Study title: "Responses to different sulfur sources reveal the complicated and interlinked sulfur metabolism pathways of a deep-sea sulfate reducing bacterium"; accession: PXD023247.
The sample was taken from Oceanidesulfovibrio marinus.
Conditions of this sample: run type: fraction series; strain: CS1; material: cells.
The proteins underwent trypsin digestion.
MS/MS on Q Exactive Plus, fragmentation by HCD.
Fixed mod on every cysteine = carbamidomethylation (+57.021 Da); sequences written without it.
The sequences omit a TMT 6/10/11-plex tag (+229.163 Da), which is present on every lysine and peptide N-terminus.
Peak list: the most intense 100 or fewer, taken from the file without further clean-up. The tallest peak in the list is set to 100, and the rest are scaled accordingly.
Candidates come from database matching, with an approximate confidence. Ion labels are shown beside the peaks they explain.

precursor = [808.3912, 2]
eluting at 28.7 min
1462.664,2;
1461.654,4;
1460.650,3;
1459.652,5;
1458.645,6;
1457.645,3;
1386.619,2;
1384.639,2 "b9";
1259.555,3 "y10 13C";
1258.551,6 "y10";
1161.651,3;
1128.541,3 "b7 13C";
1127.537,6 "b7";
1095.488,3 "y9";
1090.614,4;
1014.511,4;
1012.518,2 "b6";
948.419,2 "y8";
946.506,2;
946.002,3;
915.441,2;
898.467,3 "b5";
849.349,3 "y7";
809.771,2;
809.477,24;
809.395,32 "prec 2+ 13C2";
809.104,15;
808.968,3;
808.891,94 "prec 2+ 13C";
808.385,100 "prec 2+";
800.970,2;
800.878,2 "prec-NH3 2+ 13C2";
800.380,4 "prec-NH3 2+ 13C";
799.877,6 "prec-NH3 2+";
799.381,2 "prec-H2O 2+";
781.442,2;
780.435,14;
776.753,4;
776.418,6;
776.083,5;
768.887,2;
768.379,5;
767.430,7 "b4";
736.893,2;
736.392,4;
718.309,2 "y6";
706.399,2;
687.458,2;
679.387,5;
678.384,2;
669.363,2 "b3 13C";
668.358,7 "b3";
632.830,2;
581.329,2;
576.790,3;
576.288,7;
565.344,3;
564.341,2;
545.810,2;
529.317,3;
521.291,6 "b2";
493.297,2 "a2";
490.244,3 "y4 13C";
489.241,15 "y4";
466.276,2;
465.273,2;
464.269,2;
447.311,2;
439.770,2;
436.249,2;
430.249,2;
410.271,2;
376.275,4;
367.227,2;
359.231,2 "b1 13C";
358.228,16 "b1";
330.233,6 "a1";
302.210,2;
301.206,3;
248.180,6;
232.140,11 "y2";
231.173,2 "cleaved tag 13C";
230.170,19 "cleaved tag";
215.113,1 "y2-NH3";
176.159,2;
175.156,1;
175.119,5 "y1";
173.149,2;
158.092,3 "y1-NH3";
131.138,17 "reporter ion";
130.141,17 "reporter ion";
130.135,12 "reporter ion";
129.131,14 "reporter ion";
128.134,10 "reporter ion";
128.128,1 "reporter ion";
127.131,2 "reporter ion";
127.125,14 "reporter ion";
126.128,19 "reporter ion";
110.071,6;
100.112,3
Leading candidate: QYFVMNDQEGR
Probability: 0.99
PTMs: only the fixed ones
Formula: C67[13C]4H107N18[15N]O22S
Calculated monoisotopic mass: 1614.7663 Da
Matched intensity: 70%
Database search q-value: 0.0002
Residues whose order the peaks leave open: Q8-E9